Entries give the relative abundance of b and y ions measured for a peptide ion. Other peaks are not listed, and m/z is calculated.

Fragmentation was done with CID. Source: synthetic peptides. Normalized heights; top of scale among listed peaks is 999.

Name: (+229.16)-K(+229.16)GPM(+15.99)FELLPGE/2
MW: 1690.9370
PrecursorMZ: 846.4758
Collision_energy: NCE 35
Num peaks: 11
302.135 40 y3
415.219 10 y4
582.828 90 b6^2
587.428 10 b1
639.370 370 b7^2
695.912 999 b8^2
741.502 10 b3
744.438 20 b9^2
772.949 30 b10^2
1277.733 20 b7
1390.817 80 b8

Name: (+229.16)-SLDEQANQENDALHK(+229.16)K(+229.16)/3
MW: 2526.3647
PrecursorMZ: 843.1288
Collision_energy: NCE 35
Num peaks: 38
317.202 60 b1
367.270 60 y2^2
376.276 217 y1
430.286 84 b2
435.800 253 y3^2
492.342 120 y4^2
527.860 999 y5^2
545.313 722 b3
585.374 96 y6^2
642.395 217 y7^2
674.356 217 b4
706.917 108 y8^2
733.534 289 y2
770.946 120 y9^2
802.414 253 b5
827.967 120 y10^2
863.486 144 y11^2
870.593 325 y3
873.452 193 b6
897.926 156 b14^2
927.515 180 y12^2
983.677 361 y4
987.494 144 b7
992.037 842 y13^2
1049.550 156 y14^2
1054.714 156 y5
1076.555 277 b15^2
1106.092 72 y15^2
1115.553 108 b8
1169.741 265 y6
1244.596 144 b9
1283.784 60 y7
1358.639 36 b10
1412.826 36 y8
1473.666 385 b11
1544.703 48 b12
1657.787 108 b13
1794.846 24 b14

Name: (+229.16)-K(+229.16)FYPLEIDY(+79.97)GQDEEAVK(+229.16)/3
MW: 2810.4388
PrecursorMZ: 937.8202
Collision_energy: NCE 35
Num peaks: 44
294.218 30 b1^2
367.752 60 b2^2
376.276 310 y1
449.284 270 b3^2
475.344 180 y2
497.810 30 b4^2
546.381 250 y3
554.352 170 b5^2
587.428 80 b1
618.873 390 b6^2
674.305 40 y9^2
675.424 500 y4
731.819 70 y10^2
732.929 999 b8^2
734.497 150 b2
788.361 40 y11^2
804.466 320 y5
852.882 10 y12^2
854.444 370 b9^2
882.954 90 b10^2
897.560 400 b3
909.424 30 y13^2
919.493 290 y6
946.984 60 b11^2
957.950 100 y14^2
994.613 10 b4
1004.497 599 b12^2
1039.482 30 y15^2
1047.552 70 y7
1069.018 240 b13^2
1104.573 270 y8
1107.697 100 b5
1113.016 30 y16^2
1133.540 340 b14^2
1169.058 290 b15^2
1218.592 410 b16^2
1236.739 150 b6
1347.603 220 y9
1349.823 120 b7
1462.630 130 y10
1464.850 110 b8
1575.714 60 y11
1707.880 10 b9
1914.894 30 y14

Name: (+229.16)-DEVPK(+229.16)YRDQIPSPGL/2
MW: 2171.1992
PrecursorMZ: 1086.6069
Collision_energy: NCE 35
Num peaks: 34
345.197 130 b1
373.208 20 y4
470.261 190 y5
474.240 350 b2
573.308 310 b3
583.345 30 y6
670.361 30 b4
673.895 70 b7^2
711.404 70 y7
731.409 939 b8^2
751.930 40 y11^2
795.438 430 b9^2
800.456 470 y12^2
826.430 80 y8
849.991 400 y13^2
851.980 589 b10^2
900.506 130 b11^2
914.512 999 y14^2
944.022 230 b12^2
982.532 150 y9
992.549 50 b13^2
1021.060 260 b14^2
1027.619 120 b5
1145.595 120 y10
1190.682 70 b6
1346.783 50 b7
1461.810 490 b8
1502.853 40 y11
1589.869 40 b9
1599.906 579 y12
1698.974 110 y13
1702.953 140 b10
1828.017 120 y14
1887.038 20 b12